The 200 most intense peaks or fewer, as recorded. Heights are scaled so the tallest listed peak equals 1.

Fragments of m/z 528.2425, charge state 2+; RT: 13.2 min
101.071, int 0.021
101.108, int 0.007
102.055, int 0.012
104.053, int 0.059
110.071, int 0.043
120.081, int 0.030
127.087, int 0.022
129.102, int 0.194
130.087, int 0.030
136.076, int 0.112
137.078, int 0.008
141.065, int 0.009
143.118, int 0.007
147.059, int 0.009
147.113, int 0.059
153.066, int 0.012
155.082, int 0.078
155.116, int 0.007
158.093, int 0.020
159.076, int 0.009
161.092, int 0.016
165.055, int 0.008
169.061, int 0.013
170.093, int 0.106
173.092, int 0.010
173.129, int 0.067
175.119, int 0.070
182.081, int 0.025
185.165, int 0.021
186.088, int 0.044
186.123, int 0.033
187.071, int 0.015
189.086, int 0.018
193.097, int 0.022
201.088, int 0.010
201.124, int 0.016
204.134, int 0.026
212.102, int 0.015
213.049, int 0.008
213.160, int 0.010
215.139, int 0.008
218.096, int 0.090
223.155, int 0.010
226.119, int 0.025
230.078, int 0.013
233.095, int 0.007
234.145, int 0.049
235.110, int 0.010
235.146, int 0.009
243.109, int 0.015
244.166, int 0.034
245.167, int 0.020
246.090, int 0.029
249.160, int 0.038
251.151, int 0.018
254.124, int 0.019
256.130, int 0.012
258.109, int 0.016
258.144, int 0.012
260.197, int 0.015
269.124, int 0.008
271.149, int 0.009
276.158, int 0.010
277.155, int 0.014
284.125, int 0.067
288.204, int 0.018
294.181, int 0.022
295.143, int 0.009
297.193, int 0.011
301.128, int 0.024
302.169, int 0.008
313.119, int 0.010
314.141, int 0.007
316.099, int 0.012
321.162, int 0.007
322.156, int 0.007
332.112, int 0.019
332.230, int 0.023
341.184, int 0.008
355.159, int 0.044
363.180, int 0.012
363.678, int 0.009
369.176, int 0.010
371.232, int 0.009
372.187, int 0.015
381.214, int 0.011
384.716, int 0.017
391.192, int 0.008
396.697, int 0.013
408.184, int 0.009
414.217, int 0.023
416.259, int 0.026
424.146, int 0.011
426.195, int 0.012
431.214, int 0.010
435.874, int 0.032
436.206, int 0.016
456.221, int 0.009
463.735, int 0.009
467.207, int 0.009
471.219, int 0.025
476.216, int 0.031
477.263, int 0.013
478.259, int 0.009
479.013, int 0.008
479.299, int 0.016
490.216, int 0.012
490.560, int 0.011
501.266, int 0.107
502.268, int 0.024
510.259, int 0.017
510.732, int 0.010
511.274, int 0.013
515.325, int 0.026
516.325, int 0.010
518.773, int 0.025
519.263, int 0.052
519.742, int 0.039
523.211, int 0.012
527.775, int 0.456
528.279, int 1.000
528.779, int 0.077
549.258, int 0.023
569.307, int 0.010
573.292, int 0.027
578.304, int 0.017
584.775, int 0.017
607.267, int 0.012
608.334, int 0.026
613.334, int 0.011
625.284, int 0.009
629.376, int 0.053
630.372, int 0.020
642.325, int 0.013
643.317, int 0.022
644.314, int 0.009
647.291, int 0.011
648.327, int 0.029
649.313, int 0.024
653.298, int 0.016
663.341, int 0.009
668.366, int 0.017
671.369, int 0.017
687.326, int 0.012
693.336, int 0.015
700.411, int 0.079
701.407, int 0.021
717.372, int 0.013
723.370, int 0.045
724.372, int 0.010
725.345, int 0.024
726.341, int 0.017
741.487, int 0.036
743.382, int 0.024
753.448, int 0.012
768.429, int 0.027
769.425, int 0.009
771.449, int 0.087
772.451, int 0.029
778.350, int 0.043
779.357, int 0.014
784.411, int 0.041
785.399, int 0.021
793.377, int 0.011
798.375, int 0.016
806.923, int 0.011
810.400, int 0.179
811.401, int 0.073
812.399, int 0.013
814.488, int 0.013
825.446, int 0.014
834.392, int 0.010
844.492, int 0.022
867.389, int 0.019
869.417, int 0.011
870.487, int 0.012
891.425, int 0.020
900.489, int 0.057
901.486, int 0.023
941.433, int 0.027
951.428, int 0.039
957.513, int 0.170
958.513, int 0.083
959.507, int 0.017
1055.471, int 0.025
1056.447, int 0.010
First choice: NMSDEFKGK
Certainty: 0.90
Mods: none
Elemental formula: C44H70N12O16S
Explained intensity: 17%
Order taken from the database: none
Marked peaks:
101.108  Imm-K
102.055  Imm-E
104.053  Imm-M
120.081  Imm-F
129.102  y1-H2O
130.087  y1-NH3
147.113  y1
186.123  y2-H2O
204.134  y2
218.096  a2
246.090  b2
316.099  b3-NH3
332.230  y3
396.697  y7-H2O 2+
471.219  y8 2+
479.299  y4
608.334  y5
723.370  y6
724.372  y6 isotope
793.377  y7-NH3
810.400  y7
811.401  y7 isotope
812.399  y7 2nd isotope
941.433  y8

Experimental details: Species listed for the study: Cellulophaga lytica and Pseudosulfitobacter pseudonitzschiae. Conditions of this sample: material: cells from agar colonies; medium: RMAR agar (1.2% agar). Protease: trypsin. The measurements used Orbitrap Exploris 480 as the mass spectrometer and HCD for fragmentation.